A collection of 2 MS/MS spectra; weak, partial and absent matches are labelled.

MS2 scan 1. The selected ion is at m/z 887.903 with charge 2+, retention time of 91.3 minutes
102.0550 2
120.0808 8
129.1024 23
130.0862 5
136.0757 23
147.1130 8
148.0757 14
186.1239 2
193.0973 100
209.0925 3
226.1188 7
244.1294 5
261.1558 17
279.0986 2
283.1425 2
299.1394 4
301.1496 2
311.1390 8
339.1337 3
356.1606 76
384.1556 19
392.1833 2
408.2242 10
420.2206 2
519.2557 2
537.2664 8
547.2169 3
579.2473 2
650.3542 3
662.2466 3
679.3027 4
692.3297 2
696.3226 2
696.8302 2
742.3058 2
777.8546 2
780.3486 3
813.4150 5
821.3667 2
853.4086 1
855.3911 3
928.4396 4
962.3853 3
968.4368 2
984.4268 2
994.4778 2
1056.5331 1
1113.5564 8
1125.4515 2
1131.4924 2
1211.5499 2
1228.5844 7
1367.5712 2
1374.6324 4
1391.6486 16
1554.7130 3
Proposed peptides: {"[Carbamidomethyl]-YYYDGKDYIEFNK": "fairly high, 85%"}
Bond coverage: 12 of 12; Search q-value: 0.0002; Protein match: Zinc-alpha-2-glycoprotein (AZGP1, P25311); Position in protein: 137-149
Interpreted peaks:
147.1130: y1
261.1558: y2
408.2242: y3
537.2664: y4
650.3542: y5
813.4150: y6
928.4396: y7
1056.5331: y8
1113.5564: y9
1228.5844: y10
1391.6486: y11
696.3226: y11++
1554.7130: y12
777.8546: y12++
384.1556: b2
547.2169: b3
662.2466: b4
962.3853: b7
1125.4515: b8
1367.5712: b10
129.1024: y1-H2O
130.0862: y1-NH3
244.1294: y2-NH3
519.2557: y4-H2O
1211.5499: y10-NH3
1374.6324: y11-NH3
193.0973: a1
356.1606: a2
186.1239: int(GK)
279.0986: int(YD)
301.1496: int(DGK)
392.1833: int(DYI)
102.0550: immonium E
120.0808: immonium F
136.0757: immonium Y
696.8302: y11++ 13C

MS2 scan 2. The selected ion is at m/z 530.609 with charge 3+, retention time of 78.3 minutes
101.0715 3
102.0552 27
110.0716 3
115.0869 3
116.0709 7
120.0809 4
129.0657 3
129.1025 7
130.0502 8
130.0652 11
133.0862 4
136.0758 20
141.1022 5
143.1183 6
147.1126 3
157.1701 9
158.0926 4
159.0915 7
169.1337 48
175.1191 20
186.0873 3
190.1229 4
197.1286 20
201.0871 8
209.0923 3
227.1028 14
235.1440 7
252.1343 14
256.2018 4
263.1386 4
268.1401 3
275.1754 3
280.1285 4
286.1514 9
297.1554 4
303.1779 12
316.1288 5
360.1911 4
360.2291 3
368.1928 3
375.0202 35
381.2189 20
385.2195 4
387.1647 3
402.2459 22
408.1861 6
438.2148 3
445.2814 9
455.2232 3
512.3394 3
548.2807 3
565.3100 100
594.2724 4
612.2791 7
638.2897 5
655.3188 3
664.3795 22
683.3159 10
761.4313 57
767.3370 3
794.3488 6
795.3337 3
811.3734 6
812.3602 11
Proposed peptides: {"[Carbamidomethyl]-QKWEAEPVYVQR": "medium, 80%", "QK[Carbamidomethyl]WEAEPVYVQR": "very low, 5%"}
Localization is not certain.
Protein match: Zinc-alpha-2-glycoprotein (AZGP1, P25311); Position in protein: 166-177
Interpreted peaks for the first candidate:
175.1191: y1
303.1779: y2
402.2459: y3
565.3100: y4
664.3795: y5
761.4313: y6
381.2189: y6++
186.0873: b1
286.1514: y2-NH3
385.2195: y3-NH3
548.2807: y4-NH3
297.1554: b2-NH3
612.2791: b4-NH3
683.3159: b5-NH3
811.3734: b6-H2O
812.3602: b6-NH3
158.0926: a1
169.1337: int(PV-CO)
197.1286: int(PV)
201.0871: int(EA)
209.0923: int(EP-H2O)
227.1028: int(EP)
235.1440: int(VY-CO)
263.1386: int(VY)
316.1288: int(WE)
360.1911: int(PVY)
387.1647: int(WEA)
101.0715: immonium Q
102.0552: immonium E
136.0758: immonium Y
159.0915: immonium W

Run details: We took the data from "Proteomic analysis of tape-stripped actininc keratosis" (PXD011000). This sample is of Homo sapiens origin. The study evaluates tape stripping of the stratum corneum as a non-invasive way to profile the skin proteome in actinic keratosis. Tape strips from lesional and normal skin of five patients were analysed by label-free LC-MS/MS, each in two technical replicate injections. The digestion used trypsin. Instrument and fragmentation method: Q Exactive, HCD.